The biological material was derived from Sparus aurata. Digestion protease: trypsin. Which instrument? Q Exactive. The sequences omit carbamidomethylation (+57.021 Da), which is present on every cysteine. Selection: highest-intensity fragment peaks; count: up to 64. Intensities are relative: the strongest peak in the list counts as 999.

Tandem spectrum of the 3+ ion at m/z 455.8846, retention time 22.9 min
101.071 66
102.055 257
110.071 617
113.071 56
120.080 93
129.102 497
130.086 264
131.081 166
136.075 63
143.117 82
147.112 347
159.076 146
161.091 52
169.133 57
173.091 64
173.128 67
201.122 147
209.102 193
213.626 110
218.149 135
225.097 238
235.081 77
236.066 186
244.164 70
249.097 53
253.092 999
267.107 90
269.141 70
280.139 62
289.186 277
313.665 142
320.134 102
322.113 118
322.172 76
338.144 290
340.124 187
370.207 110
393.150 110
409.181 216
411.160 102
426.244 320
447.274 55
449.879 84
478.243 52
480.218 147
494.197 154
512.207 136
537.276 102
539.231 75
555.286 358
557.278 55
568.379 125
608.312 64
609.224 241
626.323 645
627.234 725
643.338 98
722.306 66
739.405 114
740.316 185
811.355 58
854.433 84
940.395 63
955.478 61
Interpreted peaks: 102.055 is imm E, 110.071 is imm H, 129.102 is y1-H2O, 130.086 is y1-NH3, 131.081 is SA-CO internal, 147.112 is y1, 159.076 is SA internal, 173.091 is AT internal, 201.122 is y2-NH3, 209.102 is HA internal, 213.626 is y4 2+, 218.149 is y2, 225.097 is a2, 235.081 is b2-H2O, 249.097 is EH-H2O internal, 253.092 is b2, 267.107 is EH internal, 269.141 is y5-H2O 2+, 280.139 is HAA internal, 289.186 is y3, 313.665 is y6 2+, 320.134 is AEH-H2O internal, 322.113 is b3-H2O, 338.144 is AEH internal, 340.124 is b3, 370.207 is y7 2+, 393.150 is b4-H2O, 409.181 is AEHA internal, 411.160 is b4, 426.244 is y4, 449.879 is parent-H2O 3+, 478.243 is y9 2+, 494.197 is b5-H2O, 512.207 is b5, 537.276 is y5-H2O, 539.231 is b10 2+, 555.286 is y5, 557.278 is y11 2+, 608.312 is y6-H2O, 609.224 is b6-H2O, 626.323 is y6, 627.234 is b6, 722.306 is b7-H2O, 739.405 is y7, 740.316 is b7, 811.355 is b8, 854.433 is y8, 940.395 is b9, 955.478 is y9
Call: DHSATDLAEHAAK
Reliability: 0.99
Modifications: none
Formula: C56H88N18O22
Error: -0.1 ppm
Explained intensity: 88%
Bond coverage: 11 of 12
Protein match: Acetyl-CoA acyltransferase 2 (ACAA2, A0A671TJ96)
Precursor neutral mass: 1364.632 Da
Residues the ladder does not order: D1-H2